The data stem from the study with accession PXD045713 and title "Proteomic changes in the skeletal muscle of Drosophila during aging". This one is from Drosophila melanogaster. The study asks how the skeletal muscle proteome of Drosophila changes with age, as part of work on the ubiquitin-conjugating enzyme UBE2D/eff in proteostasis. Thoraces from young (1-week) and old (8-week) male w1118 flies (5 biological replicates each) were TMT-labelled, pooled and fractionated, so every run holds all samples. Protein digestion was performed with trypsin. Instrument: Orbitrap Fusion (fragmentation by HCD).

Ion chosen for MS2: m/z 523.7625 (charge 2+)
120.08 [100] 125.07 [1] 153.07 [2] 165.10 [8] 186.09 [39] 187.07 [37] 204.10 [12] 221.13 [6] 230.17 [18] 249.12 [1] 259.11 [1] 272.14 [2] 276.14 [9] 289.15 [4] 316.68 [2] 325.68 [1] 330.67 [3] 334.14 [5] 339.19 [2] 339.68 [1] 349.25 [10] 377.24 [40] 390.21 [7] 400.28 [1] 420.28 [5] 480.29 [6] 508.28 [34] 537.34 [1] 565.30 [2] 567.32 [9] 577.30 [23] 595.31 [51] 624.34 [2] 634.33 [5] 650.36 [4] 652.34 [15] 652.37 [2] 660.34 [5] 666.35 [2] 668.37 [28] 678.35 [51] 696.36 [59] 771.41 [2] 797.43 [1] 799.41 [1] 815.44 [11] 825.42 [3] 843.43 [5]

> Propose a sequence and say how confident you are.
* (tmt)-FMSTFQG | probable

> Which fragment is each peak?
- y(2), 204.10
- b(1), 377.24
- b(2), 508.28
- b(3), 595.31
- b(4), 696.36
- b(5), 843.43
- y(2)-H2O, 186.09
- y(2)-NH3, 187.07
- y(3)-NH3, 334.14
- b(3)-H2O, 577.30
- b(4)-H2O, 678.35
- b(5)-H2O, 825.42
- a(1), 349.25
- a(2), 480.29
- a(3), 567.32
- a(4), 668.37
- a(5), 815.44
- internal TF-CO, 221.13
- internal TF, 249.12
- internal FQ, 276.14
- Imm-F, 120.08
- whole tag, 230.17

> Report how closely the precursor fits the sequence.
m/z (calc) = 523.7626; error = -0.1 ppm.